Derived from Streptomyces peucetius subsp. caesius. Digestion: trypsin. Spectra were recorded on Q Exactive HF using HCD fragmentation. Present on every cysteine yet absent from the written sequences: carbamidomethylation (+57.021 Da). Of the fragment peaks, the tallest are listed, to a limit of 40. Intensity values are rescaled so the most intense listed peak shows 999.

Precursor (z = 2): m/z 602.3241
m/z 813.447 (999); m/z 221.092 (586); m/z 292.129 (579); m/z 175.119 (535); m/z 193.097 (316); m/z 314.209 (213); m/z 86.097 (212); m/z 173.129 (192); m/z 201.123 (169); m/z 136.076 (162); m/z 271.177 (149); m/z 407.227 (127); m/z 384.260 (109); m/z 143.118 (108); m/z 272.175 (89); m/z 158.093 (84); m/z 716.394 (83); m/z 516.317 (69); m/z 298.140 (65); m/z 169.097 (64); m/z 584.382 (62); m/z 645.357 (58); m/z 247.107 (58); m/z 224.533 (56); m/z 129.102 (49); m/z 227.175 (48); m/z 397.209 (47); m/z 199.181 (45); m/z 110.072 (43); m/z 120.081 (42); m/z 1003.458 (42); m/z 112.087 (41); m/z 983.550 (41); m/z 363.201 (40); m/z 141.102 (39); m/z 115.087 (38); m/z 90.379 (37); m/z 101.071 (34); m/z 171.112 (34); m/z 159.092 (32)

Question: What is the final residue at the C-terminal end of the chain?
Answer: Arginine (R).

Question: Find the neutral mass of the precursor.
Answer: Using (m/z − 1.00728) × 2, the mass is 1202.634 Da.

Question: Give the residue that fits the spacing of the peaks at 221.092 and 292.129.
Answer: The separation is 71.037, consistent with alanine (A) at residue mass 71.037.

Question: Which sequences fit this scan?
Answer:
1. GYAVPAEVLER (confident, 99%)

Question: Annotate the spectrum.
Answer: 813.447 y7 | 221.092 b2 | 292.129 b3 | 175.119 y1 | 193.097 a2 | 86.097 Imm-L/I | 136.076 Imm-Y | 407.227 y7²⁺ | 143.118 AV-CO internal | 158.093 y1-NH3 | 716.394 y6 | 516.317 y4 | 298.140 PAE internal | 169.097 PA internal | 645.357 y5 | 397.209 VPAE internal | 112.087 Imm-R-NH3 | 983.550 y9 | 141.102 PA-CO internal | 171.112 AV internal